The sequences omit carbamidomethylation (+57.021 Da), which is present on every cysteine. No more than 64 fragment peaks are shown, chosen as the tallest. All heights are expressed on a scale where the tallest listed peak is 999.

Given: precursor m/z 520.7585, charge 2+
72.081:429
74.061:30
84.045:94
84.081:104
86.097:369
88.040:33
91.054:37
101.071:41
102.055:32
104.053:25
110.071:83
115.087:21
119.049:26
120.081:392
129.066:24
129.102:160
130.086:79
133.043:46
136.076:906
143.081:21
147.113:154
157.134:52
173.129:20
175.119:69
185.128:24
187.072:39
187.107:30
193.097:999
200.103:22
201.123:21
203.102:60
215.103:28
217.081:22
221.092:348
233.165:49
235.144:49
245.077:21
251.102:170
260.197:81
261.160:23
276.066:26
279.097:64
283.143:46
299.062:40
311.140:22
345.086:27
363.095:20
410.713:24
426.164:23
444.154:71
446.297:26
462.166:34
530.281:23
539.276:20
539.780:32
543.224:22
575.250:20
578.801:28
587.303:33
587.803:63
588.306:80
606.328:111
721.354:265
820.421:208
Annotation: Imm-V (72.081), Imm-K-17 (84.081), Imm-L/I (86.097), Imm-D (88.040), y1-18 (129.102), y1-17 (130.086), Imm-C(cam) (133.043), Imm-Y (136.076), y1 (147.113), internal SV (187.107), a2 (193.097), internal VD (215.103), b2 (221.092), y2 (260.197), internal DC (276.066), internal DCS-18 (345.086), internal DCS (363.095), y7^2 (410.713), y4 (446.297), internal VDCS (462.166), y5 (606.328), y6 (721.354), y7 (820.421)
Best candidate: GYVDCSVLK (99%)
Mods: only the fixed ones
Elemental formula: C45H73N11O15S
Calculated mass: 1039.5008 Da
Bond coverage: 6 of 8
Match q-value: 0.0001
Order not fixed by the main ion series: G1-Y2, S6-V7

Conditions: organism=Nematostella vectensis. Digested with trypsin. Measured on Q Exactive (HCD).